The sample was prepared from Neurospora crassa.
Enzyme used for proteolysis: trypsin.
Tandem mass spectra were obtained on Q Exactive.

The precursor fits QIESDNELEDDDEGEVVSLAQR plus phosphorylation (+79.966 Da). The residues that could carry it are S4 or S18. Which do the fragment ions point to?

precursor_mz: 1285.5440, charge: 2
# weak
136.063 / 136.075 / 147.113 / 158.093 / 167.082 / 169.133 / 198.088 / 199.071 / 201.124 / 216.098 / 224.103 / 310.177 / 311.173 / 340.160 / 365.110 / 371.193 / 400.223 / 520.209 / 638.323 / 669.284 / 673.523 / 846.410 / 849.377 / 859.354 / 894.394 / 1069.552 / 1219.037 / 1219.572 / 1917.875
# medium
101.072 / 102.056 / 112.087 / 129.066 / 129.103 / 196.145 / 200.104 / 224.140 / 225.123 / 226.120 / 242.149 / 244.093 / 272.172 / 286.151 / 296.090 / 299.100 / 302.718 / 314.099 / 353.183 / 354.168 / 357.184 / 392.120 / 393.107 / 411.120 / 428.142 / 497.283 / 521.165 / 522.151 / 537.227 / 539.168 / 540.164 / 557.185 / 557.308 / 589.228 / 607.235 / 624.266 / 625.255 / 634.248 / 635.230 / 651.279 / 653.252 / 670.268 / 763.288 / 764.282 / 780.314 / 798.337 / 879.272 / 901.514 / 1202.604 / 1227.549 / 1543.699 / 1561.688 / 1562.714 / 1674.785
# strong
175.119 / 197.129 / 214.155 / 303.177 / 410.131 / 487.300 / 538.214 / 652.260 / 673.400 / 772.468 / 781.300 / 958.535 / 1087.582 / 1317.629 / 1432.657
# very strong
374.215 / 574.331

The site turns out to be S4: QIES(+79.97)DNELEDDDEGEVVSLAQR. The ion evidence from y5 at 574.331, y6 at 673.400 and y7 at 772.468 matches a modified S4 and not a modification on S18.

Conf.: 0.99
Identified fragments:
175.119: y1
303.177: y2
374.215: y3
487.300: y4
574.331: y5
673.400: y6
772.468: y7
901.514: y8
958.535: y9
1087.582: y10
1202.604: y11
1317.629: y12
1432.657: y13
1561.688: y14
1674.785: y15
1917.875: y17
242.149: b2
371.193: b3
158.093: y1-NH3
286.151: y2-NH3
557.308: y5-NH3
1543.699: y14-H2O
224.140: b2-H2O
225.123: b2-NH3
353.183: b3-H2O
354.168: b3-NH3
521.165: b4-NH3
669.284: b6-H3PO4
879.272: b7-NH3
101.072: a1
214.155: a2
200.104: internal-AQ
201.124: internal-SL
216.098: internal-NE-CO
244.093: internal-NE
392.120: internal-IES(+79.97)-H2O
410.131: internal-IES(+79.97)
102.056: Imm-E
112.087: Imm-R-NH3